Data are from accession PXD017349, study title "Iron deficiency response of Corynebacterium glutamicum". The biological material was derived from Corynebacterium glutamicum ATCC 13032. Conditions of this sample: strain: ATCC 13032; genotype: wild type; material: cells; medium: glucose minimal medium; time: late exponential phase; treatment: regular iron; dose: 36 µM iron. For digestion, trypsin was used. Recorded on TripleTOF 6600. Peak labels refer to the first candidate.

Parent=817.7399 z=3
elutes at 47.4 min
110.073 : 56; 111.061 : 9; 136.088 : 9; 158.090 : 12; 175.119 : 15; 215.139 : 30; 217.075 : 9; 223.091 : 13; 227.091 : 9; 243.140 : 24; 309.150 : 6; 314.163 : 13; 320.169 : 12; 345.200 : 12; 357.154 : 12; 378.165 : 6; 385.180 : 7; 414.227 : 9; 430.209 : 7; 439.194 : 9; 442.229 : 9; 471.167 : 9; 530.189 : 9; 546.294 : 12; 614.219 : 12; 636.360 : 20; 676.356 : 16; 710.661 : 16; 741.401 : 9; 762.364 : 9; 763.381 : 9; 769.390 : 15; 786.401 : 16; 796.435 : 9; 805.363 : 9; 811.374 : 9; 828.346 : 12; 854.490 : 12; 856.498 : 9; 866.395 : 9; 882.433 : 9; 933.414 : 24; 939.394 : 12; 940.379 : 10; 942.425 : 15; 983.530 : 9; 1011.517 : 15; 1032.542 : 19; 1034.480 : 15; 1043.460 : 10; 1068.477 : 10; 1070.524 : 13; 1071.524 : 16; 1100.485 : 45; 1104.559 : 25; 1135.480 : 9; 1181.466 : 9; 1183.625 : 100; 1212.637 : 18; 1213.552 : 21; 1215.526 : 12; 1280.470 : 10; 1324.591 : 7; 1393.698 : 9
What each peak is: 175.119 (y1 +R) | 546.294 (y6) | 933.414 (y9 +EEE) | 215.139 (b2 +IT) | 1011.517 (b9) | 158.090 (y1-NH3) | 110.073 (Imm-H)
Interpretation: ITDTRPTPESLHAVEEETAAGAR
ID confidence: low
Observed mass: 2450.198 Da